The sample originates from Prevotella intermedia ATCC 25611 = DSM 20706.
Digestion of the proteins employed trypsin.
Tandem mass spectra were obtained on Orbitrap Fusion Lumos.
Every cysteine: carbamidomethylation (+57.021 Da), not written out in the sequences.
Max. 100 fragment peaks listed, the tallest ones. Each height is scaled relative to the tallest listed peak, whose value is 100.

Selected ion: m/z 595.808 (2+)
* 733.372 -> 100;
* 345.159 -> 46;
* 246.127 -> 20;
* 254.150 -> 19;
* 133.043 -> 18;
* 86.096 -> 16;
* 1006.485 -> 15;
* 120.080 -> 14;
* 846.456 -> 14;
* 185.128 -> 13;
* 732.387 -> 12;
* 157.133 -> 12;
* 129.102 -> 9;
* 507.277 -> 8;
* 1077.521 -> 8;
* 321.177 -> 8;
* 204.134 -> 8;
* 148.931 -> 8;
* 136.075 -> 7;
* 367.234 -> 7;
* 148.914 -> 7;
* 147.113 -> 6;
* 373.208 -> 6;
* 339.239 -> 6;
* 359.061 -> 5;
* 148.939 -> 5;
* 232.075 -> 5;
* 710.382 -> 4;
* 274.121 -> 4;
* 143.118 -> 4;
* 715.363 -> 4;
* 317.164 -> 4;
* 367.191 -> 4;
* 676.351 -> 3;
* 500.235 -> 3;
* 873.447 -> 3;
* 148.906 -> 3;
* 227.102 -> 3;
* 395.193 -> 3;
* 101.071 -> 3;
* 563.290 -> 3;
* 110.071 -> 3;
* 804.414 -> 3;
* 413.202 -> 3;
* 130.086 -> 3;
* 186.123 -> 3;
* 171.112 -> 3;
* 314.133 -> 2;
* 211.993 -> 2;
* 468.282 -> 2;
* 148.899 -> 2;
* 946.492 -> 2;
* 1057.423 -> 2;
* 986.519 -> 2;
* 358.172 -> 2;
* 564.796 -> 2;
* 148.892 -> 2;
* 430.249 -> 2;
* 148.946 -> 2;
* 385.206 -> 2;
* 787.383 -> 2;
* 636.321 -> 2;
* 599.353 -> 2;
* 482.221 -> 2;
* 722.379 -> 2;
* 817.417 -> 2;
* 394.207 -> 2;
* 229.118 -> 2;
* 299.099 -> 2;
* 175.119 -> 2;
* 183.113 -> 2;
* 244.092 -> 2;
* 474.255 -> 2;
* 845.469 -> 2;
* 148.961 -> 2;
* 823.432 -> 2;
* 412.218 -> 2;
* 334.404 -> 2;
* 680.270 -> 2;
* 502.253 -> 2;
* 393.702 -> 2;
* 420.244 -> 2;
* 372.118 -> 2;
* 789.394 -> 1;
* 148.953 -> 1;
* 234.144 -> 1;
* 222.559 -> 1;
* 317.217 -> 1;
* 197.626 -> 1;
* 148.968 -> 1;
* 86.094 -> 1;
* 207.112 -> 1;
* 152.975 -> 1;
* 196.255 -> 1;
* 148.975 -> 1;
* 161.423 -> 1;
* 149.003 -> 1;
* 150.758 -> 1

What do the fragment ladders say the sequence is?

Neutral mass 1189.601 Da (precursor m/z 595.808, 2+).

In the y series, reading runs from the C-terminus and begins at water plus a proton (19.018):
y1 147.113: +128.095 = K
y2 234.144: +87.031 = S
y3 321.177: +87.033 = S
y4 420.244: +99.067 = V
y5 507.277: +87.033 = S
y6 636.321: +129.044 = a mass that would fit E
y7 733.372: +97.051 = P
y8 846.456: +113.084 = L/I
y9 1006.485: +160.029 = C(+57.02)
y10 1077.521: +71.036 = A
From the last y ion to the whole peptide (MH+): 113.09 = L/I

b series, N-terminal residue first, counted from a proton (1.007):
b2 185.128: +184.121 = possibly A + L/I (order not shown)
b3 345.159: +160.031 = C(+57.02)

Partial sequence: LACLP<129.044>SVSSK. Read L as L or I.

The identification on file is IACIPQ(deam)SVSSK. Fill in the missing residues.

Q(deam) accounts for the 129.044 gap (calc. 129.043).
Total: 1189.601 Da calculated, 1189.601 Da from the precursor.

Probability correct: 0.99
Peak annotations: 86.096 imm(L/I), 129.102 y1-H2O, 130.086 y1-NH3, 133.043 imm(C(cam)), 147.113 y1, 157.133 a2, 185.128 b2, 227.102 int(PQ(deam)), 232.075 int(AC), 234.144 y2, 246.127 int(CI-CO), 274.121 int(CI), 314.133 int(PQ(deam)S), 317.164 a3, 321.177 y3, 345.159 b3, 367.191 y7^2, 413.202 int(PQ(deam)SV), 420.244 y4, 500.235 int(PQ(deam)SVS), 507.277 y5, 636.321 y6, 715.363 y7-H2O, 733.372 y7, 846.456 y8, 1006.485 y9, 1077.521 y10